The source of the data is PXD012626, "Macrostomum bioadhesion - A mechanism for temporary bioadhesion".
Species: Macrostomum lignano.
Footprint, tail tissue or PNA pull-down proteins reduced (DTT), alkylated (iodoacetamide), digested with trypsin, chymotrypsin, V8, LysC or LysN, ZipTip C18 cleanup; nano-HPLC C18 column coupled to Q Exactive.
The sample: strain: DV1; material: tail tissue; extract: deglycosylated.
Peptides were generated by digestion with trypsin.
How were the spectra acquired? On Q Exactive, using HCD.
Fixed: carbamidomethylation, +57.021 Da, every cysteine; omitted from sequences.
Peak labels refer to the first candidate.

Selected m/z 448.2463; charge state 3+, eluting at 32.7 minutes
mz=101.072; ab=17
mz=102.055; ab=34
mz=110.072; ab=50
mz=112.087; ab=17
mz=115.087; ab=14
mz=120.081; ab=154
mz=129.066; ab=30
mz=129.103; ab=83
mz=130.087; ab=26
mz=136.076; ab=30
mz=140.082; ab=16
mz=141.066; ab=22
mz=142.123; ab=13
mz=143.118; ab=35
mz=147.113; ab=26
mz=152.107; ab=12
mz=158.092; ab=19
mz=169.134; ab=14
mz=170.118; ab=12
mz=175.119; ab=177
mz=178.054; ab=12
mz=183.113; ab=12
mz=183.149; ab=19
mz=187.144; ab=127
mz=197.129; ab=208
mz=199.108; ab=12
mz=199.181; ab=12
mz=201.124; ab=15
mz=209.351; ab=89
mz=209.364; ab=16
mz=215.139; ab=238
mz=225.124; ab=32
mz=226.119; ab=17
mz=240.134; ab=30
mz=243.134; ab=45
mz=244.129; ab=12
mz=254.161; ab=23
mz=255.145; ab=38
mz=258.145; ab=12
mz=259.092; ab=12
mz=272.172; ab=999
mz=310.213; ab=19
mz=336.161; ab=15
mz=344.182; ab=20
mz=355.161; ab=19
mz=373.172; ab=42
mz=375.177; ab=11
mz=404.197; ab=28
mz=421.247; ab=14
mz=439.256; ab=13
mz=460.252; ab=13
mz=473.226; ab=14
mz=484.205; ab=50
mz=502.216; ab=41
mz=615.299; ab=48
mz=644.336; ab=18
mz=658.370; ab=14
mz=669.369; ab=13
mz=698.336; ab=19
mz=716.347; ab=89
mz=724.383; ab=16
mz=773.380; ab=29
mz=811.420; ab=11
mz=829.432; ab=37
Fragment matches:
  272.172 y2
  215.139 a2
  175.119 y1
  243.134 b2
  373.172 int. EKD
  502.216 int. EEKD
  255.145 y2-NH3
  102.055 a1
  225.124 b2-H2O
  240.134 int. EK-H2O
  773.380 y6
  254.161 y2-H2O
  344.182 int. TLE
  355.161 int. EKD-H2O
  158.092 y1-NH3
  644.336 y5
  112.087 immonium R-NH3
  473.226 int. TLEE
  439.256 b4-H2O
  244.129 int. KD
  258.145 int. EK
  259.092 int. EE
Shortlist: {"ELLTLEEKDPR": 0.99}
PTMs: none | Chemical formula: C58H99N15O21 | Monoisotopic mass: 1341.7140 Da | Bond coverage: 5 of 10 | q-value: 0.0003 | Measured neutral mass: 1341.717 Da